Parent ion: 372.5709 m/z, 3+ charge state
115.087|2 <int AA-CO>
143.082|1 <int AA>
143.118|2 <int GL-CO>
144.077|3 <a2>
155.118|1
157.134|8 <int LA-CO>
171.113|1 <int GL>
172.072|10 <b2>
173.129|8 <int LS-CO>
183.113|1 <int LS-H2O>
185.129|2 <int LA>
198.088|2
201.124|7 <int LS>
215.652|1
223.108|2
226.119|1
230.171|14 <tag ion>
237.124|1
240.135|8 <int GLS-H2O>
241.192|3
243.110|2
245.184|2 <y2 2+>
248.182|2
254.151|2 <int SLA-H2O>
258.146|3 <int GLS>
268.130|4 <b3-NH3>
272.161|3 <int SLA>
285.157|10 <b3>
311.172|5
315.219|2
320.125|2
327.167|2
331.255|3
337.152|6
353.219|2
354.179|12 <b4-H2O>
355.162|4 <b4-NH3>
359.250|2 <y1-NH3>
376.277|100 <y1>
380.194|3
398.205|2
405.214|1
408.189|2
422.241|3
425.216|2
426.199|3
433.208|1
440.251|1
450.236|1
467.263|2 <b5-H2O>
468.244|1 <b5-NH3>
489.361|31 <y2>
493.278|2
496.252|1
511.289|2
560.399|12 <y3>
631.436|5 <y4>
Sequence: NGLSLAALK[+229.1629]
Match confidence: 0.99
Runners-up: n/a
Mods: a TMT 6/10/11-plex tag on K9 | Theoretical neutral mass: 1114.6913 Da | Share of listed intensity explained: 80% | Backbone bonds with an ion: 6 of 8 | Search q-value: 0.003 | Protein match: Histone H1.5 (H1-5, P16401)

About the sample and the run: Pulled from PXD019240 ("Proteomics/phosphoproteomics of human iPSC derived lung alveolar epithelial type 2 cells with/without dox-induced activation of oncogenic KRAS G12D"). The sample was obtained from Homo sapiens. Conditions of this sample: strain: iPSC line with NKX2-1 GFP and SFTPC tdTomato reporters; material: iPSC-derived alveolar epithelial type 2 cells; genotype: doxycycline-inducible KRAS G12D in AAVS1; extract: whole proteome; tmt mix: doxycycline vs vehicle. Digestion: trypsin. Instrument: Q Exactive HF-X. Multiply charged fragments may be listed at their singly charged m/z, since the data were charge-deconvoluted.